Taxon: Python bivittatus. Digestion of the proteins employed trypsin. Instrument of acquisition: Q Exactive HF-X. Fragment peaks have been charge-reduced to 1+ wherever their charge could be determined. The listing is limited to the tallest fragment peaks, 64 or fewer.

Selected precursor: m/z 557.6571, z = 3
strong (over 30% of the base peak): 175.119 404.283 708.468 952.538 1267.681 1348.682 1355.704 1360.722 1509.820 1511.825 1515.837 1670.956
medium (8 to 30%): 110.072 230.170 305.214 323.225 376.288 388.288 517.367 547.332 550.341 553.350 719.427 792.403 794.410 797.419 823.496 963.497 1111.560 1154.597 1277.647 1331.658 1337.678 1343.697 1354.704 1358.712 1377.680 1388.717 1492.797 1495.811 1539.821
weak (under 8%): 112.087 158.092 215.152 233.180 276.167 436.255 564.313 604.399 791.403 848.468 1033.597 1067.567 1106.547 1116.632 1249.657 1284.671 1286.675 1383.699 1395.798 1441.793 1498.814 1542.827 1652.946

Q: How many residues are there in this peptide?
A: Its length is 9 residues.

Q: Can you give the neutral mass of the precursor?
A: Neutral mass = 3 × (m/z − 1.00728) = 1669.949 Da.

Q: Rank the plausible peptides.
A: [TMTpro]-VLSDEDK[TMTpro]TR, 99%

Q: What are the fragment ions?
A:
175.119  y1
276.167  y2
708.468  y3
823.496  y4
952.538  y5
1067.567  y6
1154.597  y7
1267.681  y8
404.283  b1
517.367  b2
604.399  b3
719.427  b4
848.468  b5
963.497  b6
1395.798  b7
158.092  y1-NH3
376.288  a1
1670.956  precursor
792.403  int(DEDK[TMTpro])
112.087  R-NH3 immonium
305.214  whole tag